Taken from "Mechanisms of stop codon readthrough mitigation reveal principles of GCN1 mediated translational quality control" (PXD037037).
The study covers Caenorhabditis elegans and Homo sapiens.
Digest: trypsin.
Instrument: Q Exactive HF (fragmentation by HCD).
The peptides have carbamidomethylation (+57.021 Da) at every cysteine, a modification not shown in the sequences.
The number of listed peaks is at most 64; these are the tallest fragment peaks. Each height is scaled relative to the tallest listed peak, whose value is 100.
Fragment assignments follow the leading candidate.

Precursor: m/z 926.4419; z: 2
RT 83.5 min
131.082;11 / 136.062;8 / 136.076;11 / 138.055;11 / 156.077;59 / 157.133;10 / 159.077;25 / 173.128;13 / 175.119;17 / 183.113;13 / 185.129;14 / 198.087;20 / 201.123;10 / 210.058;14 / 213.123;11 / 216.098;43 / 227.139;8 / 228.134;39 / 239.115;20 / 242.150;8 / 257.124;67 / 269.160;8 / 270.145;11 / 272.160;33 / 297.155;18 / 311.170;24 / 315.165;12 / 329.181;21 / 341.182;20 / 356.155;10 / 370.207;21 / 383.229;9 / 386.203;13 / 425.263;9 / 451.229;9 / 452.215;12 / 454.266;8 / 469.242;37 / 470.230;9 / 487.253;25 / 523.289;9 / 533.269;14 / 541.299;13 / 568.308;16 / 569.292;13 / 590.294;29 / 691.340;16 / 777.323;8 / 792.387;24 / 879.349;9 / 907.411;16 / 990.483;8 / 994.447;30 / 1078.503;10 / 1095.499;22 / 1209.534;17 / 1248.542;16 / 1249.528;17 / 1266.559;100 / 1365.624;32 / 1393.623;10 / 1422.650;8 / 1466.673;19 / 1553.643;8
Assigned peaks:
* 156.077 = y1
* 257.124 = y2
* 370.207 = y3
* 533.269 = y4
* 590.294 = y5
* 691.340 = y6
* 792.387 = y7
* 907.411 = y8
* 994.447 = y9
* 1095.499 = y10
* 1209.534 = y11
* 1266.559 = y12
* 1365.624 = y13
* 1466.673 = y14
* 159.077 = b2
* 272.160 = b3
* 386.203 = b4
* 487.253 = b5
* 239.115 = y2-18
* 1248.542 = y12-18
* 1249.528 = y12-17
* 469.242 = b5-18
* 470.230 = b5-17
* 568.308 = b6-18
* 569.292 = b6-17
* 131.082 = a2
* 157.133 = internal AL-28
* 173.128 = internal TV-28
* 183.113 = internal TV-18
* 185.129 = internal AL
* 198.087 = internal NT-18
* 201.123 = internal TV
* 216.098 = internal NT
* 228.134 = internal LN
* 297.155 = internal NTV-18
* 311.170 = internal LNT-18
* 315.165 = internal NTV
* 329.181 = internal LNT
* 136.076 = Imm-Y
Plausible peptides:
1. SALNTVGNTSDTTGYITH: 99%
Mass error: +2.5 ppm; Share of listed intensity explained: 79%; Bond coverage: 16 of 17; Protein match: Very-long-chain 3-oxooacyl-coA reductase let-767 (let-767, Q09517); Organism: Caenorhabditis elegans; Neutral mass: 1850.869 Da; Peptide ends: one end was not made by the enzyme